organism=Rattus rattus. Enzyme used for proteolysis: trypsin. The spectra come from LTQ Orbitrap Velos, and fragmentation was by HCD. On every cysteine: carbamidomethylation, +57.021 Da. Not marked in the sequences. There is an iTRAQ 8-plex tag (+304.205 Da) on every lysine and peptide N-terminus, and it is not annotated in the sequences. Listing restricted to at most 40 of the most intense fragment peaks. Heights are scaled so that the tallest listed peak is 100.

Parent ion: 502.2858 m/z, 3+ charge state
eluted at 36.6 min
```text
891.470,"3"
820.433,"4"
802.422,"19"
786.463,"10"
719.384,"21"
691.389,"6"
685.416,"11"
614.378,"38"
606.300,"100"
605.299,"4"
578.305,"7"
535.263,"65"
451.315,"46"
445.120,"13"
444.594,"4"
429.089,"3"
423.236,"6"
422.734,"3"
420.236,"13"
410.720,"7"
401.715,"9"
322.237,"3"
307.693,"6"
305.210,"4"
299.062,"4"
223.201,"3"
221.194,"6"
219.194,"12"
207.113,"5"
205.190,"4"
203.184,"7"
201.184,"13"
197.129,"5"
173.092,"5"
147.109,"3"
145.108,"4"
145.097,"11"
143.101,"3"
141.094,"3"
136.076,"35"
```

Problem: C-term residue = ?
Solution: K (lysine).

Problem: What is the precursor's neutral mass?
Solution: Take the m/z, subtract 1.00728, multiply what remains by 3, and you get 1503.836 Da.

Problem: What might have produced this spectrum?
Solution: {"DDAITAYK": "secure"}

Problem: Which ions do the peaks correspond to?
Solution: 136.076 imm Y; 145.097 internal TA-CO; 173.092 internal TA; 305.210 whole tag; 307.693 y2^2+; 420.236 b1; 451.315 y1; 535.263 b2; 578.305 a3; 606.300 b3; 614.378 y2; 685.416 y3; 691.389 a4; 719.384 b4; 786.463 y4; 802.422 b5-H2O; 820.433 b5; 891.470 b6

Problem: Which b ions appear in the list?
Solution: b1, b2, b3, b4, b5 and b6.